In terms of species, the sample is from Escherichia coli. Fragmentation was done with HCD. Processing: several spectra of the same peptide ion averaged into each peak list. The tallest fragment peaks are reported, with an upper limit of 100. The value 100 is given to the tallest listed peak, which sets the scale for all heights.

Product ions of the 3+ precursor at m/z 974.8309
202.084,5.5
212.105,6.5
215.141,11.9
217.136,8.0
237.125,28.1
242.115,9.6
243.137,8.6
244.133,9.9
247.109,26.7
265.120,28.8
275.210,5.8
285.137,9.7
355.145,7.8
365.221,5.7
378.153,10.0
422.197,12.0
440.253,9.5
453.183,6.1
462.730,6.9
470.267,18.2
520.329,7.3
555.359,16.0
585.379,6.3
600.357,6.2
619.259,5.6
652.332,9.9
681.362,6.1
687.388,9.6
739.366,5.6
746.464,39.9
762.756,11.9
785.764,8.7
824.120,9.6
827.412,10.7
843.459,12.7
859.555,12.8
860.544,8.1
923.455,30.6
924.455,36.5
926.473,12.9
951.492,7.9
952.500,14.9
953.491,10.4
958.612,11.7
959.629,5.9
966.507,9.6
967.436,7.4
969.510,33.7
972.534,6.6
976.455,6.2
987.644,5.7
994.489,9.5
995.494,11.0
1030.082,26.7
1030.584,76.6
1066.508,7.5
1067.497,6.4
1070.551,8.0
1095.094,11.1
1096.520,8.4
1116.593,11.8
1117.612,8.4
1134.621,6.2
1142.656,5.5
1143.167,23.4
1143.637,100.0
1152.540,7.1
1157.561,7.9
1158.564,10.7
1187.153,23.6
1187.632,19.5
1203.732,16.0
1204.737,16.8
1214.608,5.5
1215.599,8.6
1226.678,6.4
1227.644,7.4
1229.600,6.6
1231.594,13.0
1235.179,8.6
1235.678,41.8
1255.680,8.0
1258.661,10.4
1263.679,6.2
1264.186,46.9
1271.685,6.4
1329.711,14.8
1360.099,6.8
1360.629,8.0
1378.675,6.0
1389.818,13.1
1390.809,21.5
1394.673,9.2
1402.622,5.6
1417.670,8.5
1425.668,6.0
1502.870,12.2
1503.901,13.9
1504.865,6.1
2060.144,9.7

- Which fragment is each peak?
  m/z 215.141: TI internal
m/z 237.125: a_2
m/z 242.115: GPS internal
m/z 247.109: b_2-H2O
m/z 265.120: b_2
m/z 275.210: y_2
m/z 365.221: y_6-NH3++
m/z 378.153: b_3-H2O
m/z 453.183: b_4
m/z 600.357: PLNFK internal
m/z 619.259: b_6-H2O
m/z 746.464: y_6
m/z 859.555: y_7
m/z 860.544: y_7 isotope
m/z 987.644: y_8
m/z 1030.584: y_17++
m/z 1095.094: y_18++
m/z 1134.621: y_19-H2O++
m/z 1143.637: y_19++
m/z 1187.153: y_20++
m/z 1203.732: y_10
m/z 1204.737: y_10 isotope
m/z 1226.678: y_21-H2O++
m/z 1235.678: y_21++
m/z 1255.680: y_22-NH3++
m/z 1264.186: y_22++
m/z 1329.711: y_23++
m/z 1389.818: y_11
m/z 1390.809: y_11 isotope
m/z 1402.622: b_13-H2O
m/z 1502.870: y_12
m/z 2060.144: y_17

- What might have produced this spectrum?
  YTMGPSPEPN[+0.9840]MTILWSEKLPLNFKK
P(correct): 99%
Runners-up: none close

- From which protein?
  Formate acetyltransferase 1 (pflB, P09373), residues 362 to 386.

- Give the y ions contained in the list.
  y2, y6, y7, y8, y10, y11, y12, y17, y18, y19, y20, y21, y22 and y23.

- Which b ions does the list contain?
  b2 and b4.